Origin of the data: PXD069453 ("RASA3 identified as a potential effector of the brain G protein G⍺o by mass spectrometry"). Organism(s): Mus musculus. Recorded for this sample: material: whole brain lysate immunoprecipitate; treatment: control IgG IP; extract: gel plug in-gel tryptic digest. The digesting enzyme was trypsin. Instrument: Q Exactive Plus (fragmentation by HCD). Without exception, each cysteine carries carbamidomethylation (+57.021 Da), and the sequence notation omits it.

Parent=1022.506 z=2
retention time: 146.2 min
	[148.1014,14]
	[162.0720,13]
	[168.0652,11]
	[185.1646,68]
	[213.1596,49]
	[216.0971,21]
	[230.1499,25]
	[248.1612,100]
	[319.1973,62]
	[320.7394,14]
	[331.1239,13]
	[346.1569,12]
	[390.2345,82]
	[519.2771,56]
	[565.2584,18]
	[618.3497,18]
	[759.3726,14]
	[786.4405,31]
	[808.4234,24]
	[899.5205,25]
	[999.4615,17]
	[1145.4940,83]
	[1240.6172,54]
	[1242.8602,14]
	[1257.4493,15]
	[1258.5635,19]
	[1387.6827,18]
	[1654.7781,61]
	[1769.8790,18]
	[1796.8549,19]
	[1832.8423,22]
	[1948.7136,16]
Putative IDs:
* LVSQDNFGFDLPAVEAATK plus a sodium ion in place of a proton (+21.982 Da), site not determined | 90%
Source protein: Spectrin beta chain, non-erythrocytic 1 (Sptbn1, Q62261)
Observed mass: 2042.997 Da
Annotation: 248.16 [y2], 319.20 [y3], 390.23 [y4], 519.28 [y5], 618.35 [y6], 786.44 [y8], 899.52 [y9], 1240.62 [y12], 1387.68 [y13], 213.16 [b2], 1145.49 [b10], 1258.56 [b11], 1654.78 [b15], 1796.85 [b17], 230.15 [y2-H2O], 185.16 [a2], 216.10 [int(SQ)], 331.12 [int(SQD)]